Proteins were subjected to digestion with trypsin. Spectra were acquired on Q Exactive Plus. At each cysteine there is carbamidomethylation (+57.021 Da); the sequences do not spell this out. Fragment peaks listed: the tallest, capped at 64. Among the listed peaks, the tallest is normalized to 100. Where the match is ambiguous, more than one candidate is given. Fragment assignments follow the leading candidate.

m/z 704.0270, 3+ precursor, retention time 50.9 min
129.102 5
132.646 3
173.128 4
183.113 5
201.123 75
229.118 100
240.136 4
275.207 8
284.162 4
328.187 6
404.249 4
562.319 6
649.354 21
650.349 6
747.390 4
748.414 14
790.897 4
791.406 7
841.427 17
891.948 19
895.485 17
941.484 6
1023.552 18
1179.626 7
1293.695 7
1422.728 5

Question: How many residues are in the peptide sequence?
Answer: 20 residues.

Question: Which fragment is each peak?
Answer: y2 +KK at 275.207; y3 +E at 404.249; y5 +SA at 562.319; y6 +S at 649.354; y7 +V at 748.414; y8 +F at 895.485; y9 +Q at 1023.552; y11 +GV at 1179.626; y12 +N at 1293.695; y13 +E at 1422.728; y14(2+) +A at 747.390; y15(2+) +S at 790.897; y16(2+) +T at 841.427; y17(2+) +T at 891.948; y18(2+) +V at 941.484; b2 +VE at 229.118; b3 +V at 328.187; y1-H2O at 129.102; a2 at 201.123; y15(2+) isotope at 791.406

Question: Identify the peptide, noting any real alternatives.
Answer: VEVTTSAENGVQFVSSAEKK, probability 0.99

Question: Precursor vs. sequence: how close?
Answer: The expected m/z is 704.0269, making the error +0.1 ppm.

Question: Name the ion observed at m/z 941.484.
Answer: The ion y18(2+) accounts for m/z 941.484: the last 18 residues (VTTSAENGVQFVSSAEKK), charge 2+.

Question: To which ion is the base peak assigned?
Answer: mz=229.118; ion=b2; description=the first 2 residues (VE), charge 1+